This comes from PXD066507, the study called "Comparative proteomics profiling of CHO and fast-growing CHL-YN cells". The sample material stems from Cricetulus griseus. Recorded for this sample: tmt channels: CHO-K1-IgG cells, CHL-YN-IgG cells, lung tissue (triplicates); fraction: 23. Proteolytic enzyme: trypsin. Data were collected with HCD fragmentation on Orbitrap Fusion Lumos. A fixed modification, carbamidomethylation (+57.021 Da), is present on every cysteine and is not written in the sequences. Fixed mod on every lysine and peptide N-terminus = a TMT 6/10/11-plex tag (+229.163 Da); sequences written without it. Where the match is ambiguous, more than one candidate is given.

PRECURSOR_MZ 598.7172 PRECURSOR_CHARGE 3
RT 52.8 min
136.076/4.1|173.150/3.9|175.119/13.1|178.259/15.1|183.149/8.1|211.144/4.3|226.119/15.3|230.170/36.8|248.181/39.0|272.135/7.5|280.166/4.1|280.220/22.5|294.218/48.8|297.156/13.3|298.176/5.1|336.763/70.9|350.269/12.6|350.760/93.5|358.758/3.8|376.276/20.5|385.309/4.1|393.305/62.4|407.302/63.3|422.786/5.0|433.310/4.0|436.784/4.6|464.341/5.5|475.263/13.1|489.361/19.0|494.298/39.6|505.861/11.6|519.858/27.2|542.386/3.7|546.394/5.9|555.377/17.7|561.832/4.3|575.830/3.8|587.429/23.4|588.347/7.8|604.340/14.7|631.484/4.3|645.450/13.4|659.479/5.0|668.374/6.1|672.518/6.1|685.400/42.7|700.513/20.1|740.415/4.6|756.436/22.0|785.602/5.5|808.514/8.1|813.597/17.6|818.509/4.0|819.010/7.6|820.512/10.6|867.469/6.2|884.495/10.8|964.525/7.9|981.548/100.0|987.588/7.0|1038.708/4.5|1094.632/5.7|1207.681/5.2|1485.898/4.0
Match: KLIPQAPISVNR
Confidence: 0.99
Runners-up: -
Mods: only the fixed ones | Theoretical neutral mass: 1793.1293 Da | Error: +0.3 ppm | Matched intensity: 59% | Cleavages seen: 9 of 11 | Observed mass: 1793.130 Da
Annotated peaks: 175.119 -> y1; 183.149 -> int. IP-CO; 211.144 -> int. IP; 226.119 -> int. PQ; 230.170 -> cleaved tag; 272.135 -> y2-NH3; 280.166 -> int. PIS-H2O; 294.218 -> b1++; 297.156 -> int. PQA; 298.176 -> int. PIS; 350.760 -> b2++; 407.302 -> b3++; 475.263 -> y4; 519.858 -> b5++; 555.377 -> b6++; 587.429 -> b1; 588.347 -> y5; 668.374 -> y6-NH3; 672.518 -> a2; 685.400 -> y6; 700.513 -> b2; 756.436 -> y7; 785.602 -> a3; 813.597 -> b3; 867.469 -> y8-NH3; 884.495 -> y8; 964.525 -> y9-NH3; 981.548 -> y9; 1038.708 -> b5; 1094.632 -> y10